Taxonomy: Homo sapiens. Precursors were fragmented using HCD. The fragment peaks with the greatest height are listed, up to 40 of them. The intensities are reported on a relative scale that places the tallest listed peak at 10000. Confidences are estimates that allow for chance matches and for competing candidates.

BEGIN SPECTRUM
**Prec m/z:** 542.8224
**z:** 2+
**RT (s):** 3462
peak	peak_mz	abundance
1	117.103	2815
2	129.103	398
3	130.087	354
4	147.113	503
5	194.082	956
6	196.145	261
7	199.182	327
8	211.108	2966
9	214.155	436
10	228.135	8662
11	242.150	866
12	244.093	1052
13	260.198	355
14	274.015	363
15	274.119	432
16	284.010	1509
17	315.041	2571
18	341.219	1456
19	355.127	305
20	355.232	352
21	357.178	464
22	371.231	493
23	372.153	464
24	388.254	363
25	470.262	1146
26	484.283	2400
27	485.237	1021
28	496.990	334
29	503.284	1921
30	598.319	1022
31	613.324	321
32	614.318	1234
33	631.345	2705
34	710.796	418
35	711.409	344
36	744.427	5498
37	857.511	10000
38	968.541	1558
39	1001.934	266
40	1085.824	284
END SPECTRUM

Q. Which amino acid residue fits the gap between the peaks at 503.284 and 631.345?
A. A residue mass of 128.059, that of glutamine (Q), matches the observed gap of 128.061.

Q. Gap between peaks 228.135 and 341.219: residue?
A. Between the peaks lies a gap of 113.084, matching leucine or isoleucine (L/I), for which the residue mass is 113.084.

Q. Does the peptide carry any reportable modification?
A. No, none to report.

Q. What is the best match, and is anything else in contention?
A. VQILQDQIK
Estimated confidence: 0.99
Other contenders: none close

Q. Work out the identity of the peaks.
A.
y1-H2O: 129.10
y1-NH3: 130.09
y1: 147.11
b2-NH3: 211.11
internal QI-CO: 214.16
b2: 228.14
internal QI: 242.15
internal QD: 244.09
y2: 260.20
b3: 341.22
internal QIL: 355.23
internal LQD: 357.18
y3-NH3: 371.23
internal QDQ: 372.15
y3: 388.25
internal ILQD: 470.26
y8-H2O^2: 484.28
internal LQDQ: 485.24
y4: 503.28
y5-NH3: 614.32
y5: 631.35
y6: 744.43
y7: 857.51
y8-NH3: 968.54

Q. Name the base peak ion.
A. m/z 857.511 = y7; the last 7 residues (ILQDQIK), charge 1+.

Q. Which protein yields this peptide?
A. BEN domain-containing protein 7 (BEND7, Q8N7W2), residues 376 to 384.

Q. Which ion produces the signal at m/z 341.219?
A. Assignment for m/z 341.219: b3, i.e. the first 3 residues (VQI), charge 1+.

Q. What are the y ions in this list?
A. y1, y2, y3, y4, y5, y6 and y7.